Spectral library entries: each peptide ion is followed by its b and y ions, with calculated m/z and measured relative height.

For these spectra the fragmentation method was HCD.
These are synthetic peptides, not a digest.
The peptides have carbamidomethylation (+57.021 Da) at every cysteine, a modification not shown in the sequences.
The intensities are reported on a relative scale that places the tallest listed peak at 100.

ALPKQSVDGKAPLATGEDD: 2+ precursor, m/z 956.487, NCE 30
134.045 : 2 "y1"
185.128 : 8 "b2"
249.072 : 11 "y2"
282.181 : 11 "b3"
378.114 : 3 "y3"
410.276 : 2 "b4"
435.136 : 7 "y4"
536.183 : 28 "y5"
538.335 : 18 "b5"
548.311 : 3 "b11(2+)"
596.838 : 12 "b12(2+)"
607.221 : 18 "y6"
625.367 : 6 "b6"
688.898 : 3 "b14(2+)"
720.305 : 2 "y7"
724.435 : 5 "b7"
739.422 : 4 "b15(2+)"
751.852 : 1 "y15(2+)"
767.933 : 1 "b16(2+)"
815.900 : 6 "y16(2+)"
817.357 : 61 "y8"
832.454 : 4 "b17(2+)"
839.462 : 13 "b8"
864.426 : 100 "y17(2+)"
888.395 : 19 "y9"
889.968 : 8 "b18(2+)"
896.484 : 3 "b9"
920.968 : 4 "y18(2+)"
1016.490 : 2 "y10"
1024.579 : 8 "b10"
1073.511 : 21 "y11"
1095.616 : 17 "b11"
1188.538 : 15 "y12"
1192.668 : 13 "b12"
1287.606 : 6 "y13"
1305.753 : 8 "b13"
1374.638 : 16 "y14"
1376.790 : 7 "b14"
1502.697 : 6 "y15"
1630.792 : 2 "y16"
1727.845 : 3 "y17"

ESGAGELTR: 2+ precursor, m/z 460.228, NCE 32
175.119 : 14 "y1"
217.082 : 4 "b2"
274.103 : 3 "b3"
276.167 : 16 "y2"
389.251 : 35 "y3"
518.293 : 18 "y4"
575.315 : 100 "y5"
646.352 : 16 "y6"
703.373 : 42 "y7"
790.405 : 11 "y8"

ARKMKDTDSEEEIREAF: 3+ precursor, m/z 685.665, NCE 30
166.086 : 37 "y1"
228.146 : 4 "b2"
237.123 : 6 "y2"
308.192 : 16 "b5(2+)"
356.240 : 5 "b3"
365.705 : 27 "b6(2+)"
416.229 : 28 "b7(2+)"
473.742 : 100 "b8(2+)"
487.281 : 7 "b4"
517.258 : 45 "b9(2+)"
522.267 : 32 "y4"
581.780 : 70 "b10(2+)"
615.376 : 11 "b5"
635.351 : 48 "y5"
646.301 : 40 "b11(2+)"
710.822 : 46 "b12(2+)"
730.403 : 21 "b6"
764.394 : 48 "y6"
767.364 : 15 "b13(2+)"
845.415 : 8 "b14(2+)"
893.436 : 73 "y7"
909.936 : 6 "b15(2+)"
945.455 : 32 "b16(2+)"
946.477 : 20 "b8"
1022.479 : 23 "y8"
1109.511 : 47 "y9"
1162.552 : 7 "b10"
1224.538 : 17 "y10"

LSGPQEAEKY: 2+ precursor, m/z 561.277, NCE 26
182.081 : 22 "y1"
201.123 : 45 "b2"
258.145 : 4 "b3"
310.176 : 29 "y2"
432.709 : 43 "y7(2+)"
439.219 : 10 "y3"
461.219 : 94 "y8(2+)"
470.740 : 4 "b9(2+)"
483.256 : 4 "b5"
504.735 : 43 "y9(2+)"
510.256 : 20 "y4"
639.298 : 20 "y5"
683.336 : 8 "b7"
767.357 : 10 "y6"
812.378 : 20 "b8"
864.410 : 24 "y7"
921.431 : 100 "y8"
940.473 : 8 "b9"
1008.463 : 73 "y9"

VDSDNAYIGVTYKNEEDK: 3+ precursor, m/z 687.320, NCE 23
215.103 : 32 "b2"
591.786 : 7 "y10(2+)"
648.328 : 10 "y11(2+)"
729.859 : 24 "y12(2+)"
765.378 : 12 "y13(2+)"
822.399 : 17 "y14(2+)"
879.913 : 15 "y15(2+)"
923.429 : 100 "y16(2+)"
980.942 : 49 "y17(2+)"
1182.564 : 5 "y10"

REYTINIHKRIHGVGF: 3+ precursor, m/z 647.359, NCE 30
166.086 : 40 "y1"
223.108 : 80 "y2"
516.257 : 20 "y5"
525.801 : 40 "y9(2+)"
550.262 : 20 "b4"
578.317 : 40 "b9(2+)"
656.368 : 40 "b10(2+)"
663.346 : 40 "b5"
712.910 : 40 "b11(2+)"
777.389 : 60 "b6"
781.439 : 100 "b12(2+)"
785.442 : 40 "y7"
809.950 : 40 "b13(2+)"
859.484 : 20 "b14(2+)"
890.473 : 60 "b7"
913.537 : 60 "y8"
1050.596 : 40 "y9"